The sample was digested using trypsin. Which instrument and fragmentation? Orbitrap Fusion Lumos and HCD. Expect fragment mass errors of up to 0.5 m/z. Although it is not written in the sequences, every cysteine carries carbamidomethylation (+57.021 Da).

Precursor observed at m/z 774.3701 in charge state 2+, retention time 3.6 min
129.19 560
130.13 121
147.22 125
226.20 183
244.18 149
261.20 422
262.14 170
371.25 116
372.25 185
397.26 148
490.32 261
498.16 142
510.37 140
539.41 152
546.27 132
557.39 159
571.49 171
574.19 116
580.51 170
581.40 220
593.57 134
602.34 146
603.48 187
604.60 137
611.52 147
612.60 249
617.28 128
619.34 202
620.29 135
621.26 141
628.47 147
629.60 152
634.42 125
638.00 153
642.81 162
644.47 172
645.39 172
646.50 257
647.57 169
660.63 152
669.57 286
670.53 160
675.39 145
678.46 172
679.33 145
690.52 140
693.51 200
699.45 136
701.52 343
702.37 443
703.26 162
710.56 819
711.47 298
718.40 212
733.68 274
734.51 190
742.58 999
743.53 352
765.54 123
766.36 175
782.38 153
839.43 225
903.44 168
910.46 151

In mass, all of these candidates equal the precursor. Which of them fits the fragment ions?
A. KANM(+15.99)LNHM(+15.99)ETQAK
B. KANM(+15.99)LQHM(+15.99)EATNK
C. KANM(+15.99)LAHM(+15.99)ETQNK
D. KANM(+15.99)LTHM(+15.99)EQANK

C, sequence KANM(+15.99)LAHM(+15.99)ETQNK.

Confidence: secure
Marked peaks:
710.56  y12^2
129.19  y1-H2O
261.20  y2
701.52  b12^2 or y12-H2O^2
490.32  y4
619.34  y5
372.25  y3-NH3
766.36  y6
645.39  b6
903.44  y7
557.39  b5-NH3
782.38  b7
244.18  y2-NH3
602.34  y5-NH3
546.27  a5
147.22  y1
765.54  prec-H2O^2
574.19  b5
371.25  y3-H2O